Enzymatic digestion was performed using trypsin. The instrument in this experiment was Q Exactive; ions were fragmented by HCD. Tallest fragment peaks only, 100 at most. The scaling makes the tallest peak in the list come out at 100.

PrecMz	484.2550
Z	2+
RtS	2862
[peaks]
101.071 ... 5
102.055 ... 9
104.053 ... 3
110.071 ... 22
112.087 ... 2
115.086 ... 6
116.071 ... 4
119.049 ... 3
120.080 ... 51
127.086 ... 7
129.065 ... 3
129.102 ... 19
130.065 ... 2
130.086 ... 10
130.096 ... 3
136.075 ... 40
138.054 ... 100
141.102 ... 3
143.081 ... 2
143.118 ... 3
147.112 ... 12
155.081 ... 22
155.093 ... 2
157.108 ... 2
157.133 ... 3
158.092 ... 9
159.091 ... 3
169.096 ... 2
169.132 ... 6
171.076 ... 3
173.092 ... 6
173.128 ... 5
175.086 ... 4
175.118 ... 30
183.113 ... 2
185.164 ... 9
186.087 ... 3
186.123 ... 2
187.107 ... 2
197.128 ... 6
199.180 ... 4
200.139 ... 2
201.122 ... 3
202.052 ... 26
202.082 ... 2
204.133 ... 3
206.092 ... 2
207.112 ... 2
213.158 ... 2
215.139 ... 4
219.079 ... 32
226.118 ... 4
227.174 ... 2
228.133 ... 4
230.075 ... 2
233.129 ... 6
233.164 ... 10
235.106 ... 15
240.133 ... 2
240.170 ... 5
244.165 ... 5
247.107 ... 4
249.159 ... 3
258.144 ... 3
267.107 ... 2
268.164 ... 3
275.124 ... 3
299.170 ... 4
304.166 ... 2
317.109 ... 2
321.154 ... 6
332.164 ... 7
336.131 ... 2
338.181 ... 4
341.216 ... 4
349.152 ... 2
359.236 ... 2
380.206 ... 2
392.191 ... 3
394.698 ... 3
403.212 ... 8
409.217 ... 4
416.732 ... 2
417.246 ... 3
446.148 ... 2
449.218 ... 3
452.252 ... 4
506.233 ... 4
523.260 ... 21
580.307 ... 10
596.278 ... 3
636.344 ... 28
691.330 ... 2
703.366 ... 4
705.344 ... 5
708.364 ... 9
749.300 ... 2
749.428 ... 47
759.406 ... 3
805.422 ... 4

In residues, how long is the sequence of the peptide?
It contains 8 residues.

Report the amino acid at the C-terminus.
That is arginine (R).

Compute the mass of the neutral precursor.
Mass (neutral) 966.495 Da, computed as (m/z − 1.00728) × 2.

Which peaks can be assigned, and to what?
[(175.118, "y(1) +R"), (338.181, "y(2) +Y"), (409.217, "y(3) +A"), (523.260, "y(4) +N"), (636.344, "y(5) +L"), (749.428, "y(6) +L"), (219.079, "b(2) +AM[Oxidation]"), (332.164, "b(3) +L"), (157.108, "y(1)-H2O"), (158.092, "y(1)-NH3"), (321.154, "y(2)-NH3"), (392.191, "y(3)-NH3"), (506.233, "y(4)-NH3"), (155.081, "b(2)-CH4SO"), (268.164, "b(3)-CH4SO"), (304.166, "a(3)"), (452.252, "precursor-CH4SO²⁺"), (299.170, "int LNA"), (341.216, "int LLN"), (349.152, "int NAY"), (104.053, "immonium M"), (112.087, "immonium R-NH3"), (136.075, "immonium Y")]

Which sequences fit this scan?
  AM[Oxidation]LLNAYR - 99%